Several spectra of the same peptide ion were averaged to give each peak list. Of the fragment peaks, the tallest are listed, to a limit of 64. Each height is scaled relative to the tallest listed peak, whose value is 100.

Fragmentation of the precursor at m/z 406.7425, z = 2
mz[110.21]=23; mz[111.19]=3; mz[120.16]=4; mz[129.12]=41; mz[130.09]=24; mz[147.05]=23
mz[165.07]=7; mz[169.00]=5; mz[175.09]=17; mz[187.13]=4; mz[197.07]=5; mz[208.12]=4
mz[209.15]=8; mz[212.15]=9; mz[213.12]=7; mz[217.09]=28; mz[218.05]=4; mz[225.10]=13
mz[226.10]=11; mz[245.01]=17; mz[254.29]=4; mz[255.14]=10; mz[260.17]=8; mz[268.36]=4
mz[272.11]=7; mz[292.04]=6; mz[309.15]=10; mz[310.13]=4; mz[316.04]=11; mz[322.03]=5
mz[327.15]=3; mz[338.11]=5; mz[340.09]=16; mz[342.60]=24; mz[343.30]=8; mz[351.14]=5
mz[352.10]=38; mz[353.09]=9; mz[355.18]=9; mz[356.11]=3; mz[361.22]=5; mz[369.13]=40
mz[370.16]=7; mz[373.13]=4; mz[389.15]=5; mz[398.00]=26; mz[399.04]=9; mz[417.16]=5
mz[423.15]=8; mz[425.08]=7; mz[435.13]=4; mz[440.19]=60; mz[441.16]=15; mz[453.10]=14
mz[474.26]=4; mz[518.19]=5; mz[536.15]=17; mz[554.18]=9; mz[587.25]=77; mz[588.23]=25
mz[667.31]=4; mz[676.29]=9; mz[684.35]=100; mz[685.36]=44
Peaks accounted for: y1 +R (175.09), y2 +P (272.11), y3 +P (369.13), y4 +A (440.19), y5 +F (587.25), y6 +P (684.35), y6 2+ (342.60), b2 +KP (226.10), b3 +F (373.13), y3-H2O (351.14), y3-NH3 (352.10), y4-NH3 (423.15), y6-NH3 (667.31), b2-H2O (208.12), b2-NH3 (209.15), b3-H2O (355.18), Imm-F (120.16), y3-NH3 M+1 (353.09), y3 M+1 (370.16), y4 M+1 (441.16), y5 M+1 (588.23), y6 M+1 (685.36)
Candidate peptides: {"KPFAPPR": 0.99}
Mods: none
Calculated mass: 811.4705 Da
Matched intensity: 55%

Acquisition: Species of origin: Zea mays. How were the ions fragmented? By HCD. Fragment m/z values are accurate only to about 0.5.